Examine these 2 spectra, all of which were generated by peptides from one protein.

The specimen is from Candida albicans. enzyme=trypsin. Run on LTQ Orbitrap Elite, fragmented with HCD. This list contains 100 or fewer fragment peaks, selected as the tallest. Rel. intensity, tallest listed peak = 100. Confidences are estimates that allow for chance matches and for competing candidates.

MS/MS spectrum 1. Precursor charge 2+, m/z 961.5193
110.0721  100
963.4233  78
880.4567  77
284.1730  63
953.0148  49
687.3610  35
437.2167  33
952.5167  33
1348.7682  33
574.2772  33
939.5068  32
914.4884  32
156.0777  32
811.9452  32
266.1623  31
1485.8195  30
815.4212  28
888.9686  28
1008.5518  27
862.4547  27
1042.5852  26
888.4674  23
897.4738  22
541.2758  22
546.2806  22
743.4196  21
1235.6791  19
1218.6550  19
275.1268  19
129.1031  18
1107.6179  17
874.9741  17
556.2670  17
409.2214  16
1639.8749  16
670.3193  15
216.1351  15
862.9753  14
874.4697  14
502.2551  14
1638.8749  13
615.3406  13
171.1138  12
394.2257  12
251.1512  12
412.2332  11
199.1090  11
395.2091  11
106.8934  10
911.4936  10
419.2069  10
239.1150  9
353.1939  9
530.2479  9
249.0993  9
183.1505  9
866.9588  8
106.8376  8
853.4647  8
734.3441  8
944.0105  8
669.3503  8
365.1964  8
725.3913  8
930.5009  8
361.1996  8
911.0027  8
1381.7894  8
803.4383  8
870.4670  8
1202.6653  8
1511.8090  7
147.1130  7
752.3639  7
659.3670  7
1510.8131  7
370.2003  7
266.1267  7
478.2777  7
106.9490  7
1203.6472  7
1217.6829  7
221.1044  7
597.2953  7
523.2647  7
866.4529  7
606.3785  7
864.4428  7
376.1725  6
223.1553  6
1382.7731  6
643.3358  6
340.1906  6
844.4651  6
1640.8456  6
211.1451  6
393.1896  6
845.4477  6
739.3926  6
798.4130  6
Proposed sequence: TPTHHLQVKPIEEQHK
Conf.: 0.99
Annotated peaks: 110.0721 (H immonium), 880.4567 (y7), 284.1730 (y2), 953.0148 (precursor-NH3(2+)), 687.3610 (b6), 437.2167 (b4), 952.5167 (precursor-H2O(2+)), 1348.7682 (y11), 574.2772 (b5), 914.4884 (b8), 811.9452 (y13(2+)), 266.1623 (y2-H2O), 1485.8195 (y12), 815.4212 (b7), 888.9686 (b15(2+) iso1), 1008.5518 (y8), 1042.5852 (b9), 888.4674 (b15(2+)), 541.2758 (y4), 546.2806 (a5), 743.4196 (y12(2+)), 1235.6791 (y10), 1218.6550 (y10-NH3), 275.1268 (HH internal), 129.1031 (y1-H2O), 1107.6179 (y9), 556.2670 (b5-H2O), 409.2214 (a4), 1639.8749 (b14 iso1), 670.3193 (y5), 1638.8749 (b14), 171.1138 (a2), 251.1512 (HL internal), 412.2332 (y3), 199.1090 (b2), 395.2091 (y3-NH3), 419.2069 (b4-H2O), 239.1150 (TH internal), 183.1505 (PI-CO internal), 853.4647 (y14-H2O(2+)), 669.3503 (b6-H2O), 911.0027 (y15(2+)), 803.4383 (y13-NH3(2+)), 1511.8090 (b13 iso1), 147.1130 (y1), 659.3670 (a6), 1510.8131 (b13), 266.1267 (QH internal), 478.2777 (HLQV internal), 221.1044 (TH-H2O internal), 597.2953 (PIEEQ internal), 523.2647 (y4-H2O), 376.1725 (THH internal), 223.1553 (HL-CO internal), 340.1906 (PIE internal), 211.1451 (PI internal)

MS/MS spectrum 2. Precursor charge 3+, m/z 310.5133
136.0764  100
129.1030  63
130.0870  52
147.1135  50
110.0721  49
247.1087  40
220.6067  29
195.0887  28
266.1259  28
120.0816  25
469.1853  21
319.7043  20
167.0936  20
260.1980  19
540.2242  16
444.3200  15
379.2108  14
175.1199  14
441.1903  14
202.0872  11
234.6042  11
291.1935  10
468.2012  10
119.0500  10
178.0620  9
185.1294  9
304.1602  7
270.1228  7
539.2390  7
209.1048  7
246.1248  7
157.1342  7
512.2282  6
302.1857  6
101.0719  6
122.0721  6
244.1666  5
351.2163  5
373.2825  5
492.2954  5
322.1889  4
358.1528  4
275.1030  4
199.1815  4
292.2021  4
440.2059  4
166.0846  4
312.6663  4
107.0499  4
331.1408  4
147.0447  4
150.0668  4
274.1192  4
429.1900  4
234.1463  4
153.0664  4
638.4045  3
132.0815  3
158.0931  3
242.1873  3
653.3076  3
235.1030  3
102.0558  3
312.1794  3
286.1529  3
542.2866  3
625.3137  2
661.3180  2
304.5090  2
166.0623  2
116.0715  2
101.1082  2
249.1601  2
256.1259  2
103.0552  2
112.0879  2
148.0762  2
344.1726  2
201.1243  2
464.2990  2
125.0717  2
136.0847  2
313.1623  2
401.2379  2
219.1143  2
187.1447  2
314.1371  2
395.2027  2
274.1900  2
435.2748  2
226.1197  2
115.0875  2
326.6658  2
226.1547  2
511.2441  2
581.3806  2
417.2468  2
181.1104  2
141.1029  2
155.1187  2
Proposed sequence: QYGHALLK
Conf.: 0.99
Annotated peaks: 136.0764 (Y immonium), 129.1030 (y1-H2O), 130.0870 (y1-NH3), 147.1135 (y1), 110.0721 (H immonium), 195.0887 (GH internal), 266.1259 (GHA internal), 469.1853 (b4-NH3), 319.7043 (y6(2+)), 167.0936 (GH-CO internal), 260.1980 (y2), 540.2242 (b5-NH3), 444.3200 (y4), 379.2108 (GHAL internal), 234.6042 (b4-H2O(2+)), 291.1935 (y5(2+)), 468.2012 (b4-H2O), 185.1294 (AL internal), 270.1228 (b5-H2O(2+)), 539.2390 (b5-H2O), 209.1048 (HA internal), 157.1342 (AL-CO internal), 101.0719 (a1), 373.2825 (y3), 322.1889 (HAL internal), 358.1528 (YGH internal), 275.1030 (b2-NH3), 331.1408 (b3-H2O), 274.1192 (b2-H2O), 429.1900 (YGHA internal), 638.4045 (y6), 242.1873 (y2-H2O), 653.3076 (b6-NH3), 235.1030 (b4-H2O(2+) iso1), 304.5090 (precursor-H2O(3+)), 101.1082 (K immonium), 401.2379 (y7(2+)), 187.1447 (y3(2+)), 435.2748 (HALL internal), 326.6658 (b6-H2O(2+)), 581.3806 (y5), 181.1104 (HA-CO internal)

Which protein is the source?
Oxysterol-binding protein (OSH4, A0A1D8PHG1).

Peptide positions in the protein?
QYGHALLK (180-187), TPTHHLQVKPIEEQHK (298-313).

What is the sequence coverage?
Sequence coverage: 24/430 residues, 6%.